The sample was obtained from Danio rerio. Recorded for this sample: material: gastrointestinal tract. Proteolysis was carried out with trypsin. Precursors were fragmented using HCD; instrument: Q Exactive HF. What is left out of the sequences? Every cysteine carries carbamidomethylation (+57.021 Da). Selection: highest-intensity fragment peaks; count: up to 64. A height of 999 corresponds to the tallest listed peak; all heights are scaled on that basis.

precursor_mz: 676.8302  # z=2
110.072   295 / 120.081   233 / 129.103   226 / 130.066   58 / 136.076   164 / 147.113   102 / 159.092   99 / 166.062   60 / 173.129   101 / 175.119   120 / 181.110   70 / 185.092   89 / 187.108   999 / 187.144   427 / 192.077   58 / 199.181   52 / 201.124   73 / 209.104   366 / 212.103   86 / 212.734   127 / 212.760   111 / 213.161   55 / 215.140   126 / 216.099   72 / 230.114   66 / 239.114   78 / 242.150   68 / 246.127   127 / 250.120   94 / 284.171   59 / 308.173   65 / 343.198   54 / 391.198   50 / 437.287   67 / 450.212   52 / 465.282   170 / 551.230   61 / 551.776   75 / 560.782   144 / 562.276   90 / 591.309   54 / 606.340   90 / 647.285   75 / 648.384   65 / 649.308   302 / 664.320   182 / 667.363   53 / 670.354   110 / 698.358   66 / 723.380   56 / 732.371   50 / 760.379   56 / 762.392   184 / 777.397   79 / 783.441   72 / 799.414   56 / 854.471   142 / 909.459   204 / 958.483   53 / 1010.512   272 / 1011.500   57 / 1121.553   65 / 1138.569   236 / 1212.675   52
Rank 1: CIYNLLQSSSPA
Confidence: 0.70
Measured neutral mass: 1351.646 Da
Annotated peaks: y2 (187.108), b4 (551.230), b5 (664.320), b6 (777.397), b5-NH3 (647.285), b6-NH3 (760.379), a2 (246.127), internal IYN (391.198), Y immonium (136.076)